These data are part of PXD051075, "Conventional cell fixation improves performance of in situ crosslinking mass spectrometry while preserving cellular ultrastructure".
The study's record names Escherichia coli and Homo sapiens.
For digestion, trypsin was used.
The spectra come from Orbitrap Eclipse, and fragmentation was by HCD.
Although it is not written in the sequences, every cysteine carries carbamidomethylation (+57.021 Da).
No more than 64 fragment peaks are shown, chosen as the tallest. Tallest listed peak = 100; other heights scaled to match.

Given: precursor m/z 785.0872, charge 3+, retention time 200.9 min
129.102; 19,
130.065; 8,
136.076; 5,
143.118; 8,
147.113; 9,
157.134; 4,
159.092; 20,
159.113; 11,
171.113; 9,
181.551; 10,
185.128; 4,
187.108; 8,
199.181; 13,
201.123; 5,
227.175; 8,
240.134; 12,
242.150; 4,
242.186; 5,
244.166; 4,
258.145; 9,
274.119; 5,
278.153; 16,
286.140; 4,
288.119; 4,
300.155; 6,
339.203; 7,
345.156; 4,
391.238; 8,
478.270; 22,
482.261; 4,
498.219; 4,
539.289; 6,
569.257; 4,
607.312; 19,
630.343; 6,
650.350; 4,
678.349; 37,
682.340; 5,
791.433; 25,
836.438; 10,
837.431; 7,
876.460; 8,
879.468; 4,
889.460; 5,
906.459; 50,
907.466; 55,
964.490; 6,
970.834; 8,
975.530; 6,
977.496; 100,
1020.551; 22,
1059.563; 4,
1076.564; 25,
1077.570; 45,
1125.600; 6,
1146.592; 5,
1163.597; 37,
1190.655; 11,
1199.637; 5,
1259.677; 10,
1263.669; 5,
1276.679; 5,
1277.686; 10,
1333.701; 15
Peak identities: 147.113 y1; 278.153 y2; 391.238 y3; 478.270 y4; 607.312 y5; 678.349 y6; 791.433 y7; 906.459 y8; 977.496 y9; 1076.564 y10; 1163.597 y11; 1276.679 y12; 1333.701 y13; 242.186 b2; 650.350 b6; 907.466 b8; 1020.551 b9; 1077.570 b10; 539.289 b10(2+); 1190.655 b11; 1277.686 b12; 129.102 y1-H2O; 889.460 b8-H2O; 1059.563 b10-H2O; 1259.677 b12-H2O; 630.343 b12-H2O(2+); 879.468 a8; 143.118 internal IG-CO; 157.134 internal AI-CO; 159.113 internal SV-CO; 171.113 internal IG; 185.128 internal AI; 187.108 internal SV; 201.123 internal LS; 240.134 internal GLS-H2O; 242.150 internal AIG; 258.145 internal GLS; 274.119 internal SW; 286.140 internal VAD; 288.119 internal AES; 300.155 internal ADL; 345.156 internal SWA; 136.076 imm Y; 159.092 imm W
Sequences that fit:
1) LKGYTSWAIGLSVADLAESIMK (prob. 99%)
Modified residues: none
Chemical formula: C107H173N25O32S
Calculated monoisotopic mass: 2352.2399 Da
Bonds covered: 16 of 21
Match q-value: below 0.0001
Protein: L-lactate dehydrogenase A chain (LDHA, P00338)
Organism: Homo sapiens
Residues whose order the peaks leave open: L1-K2, G3-S6, W7-A8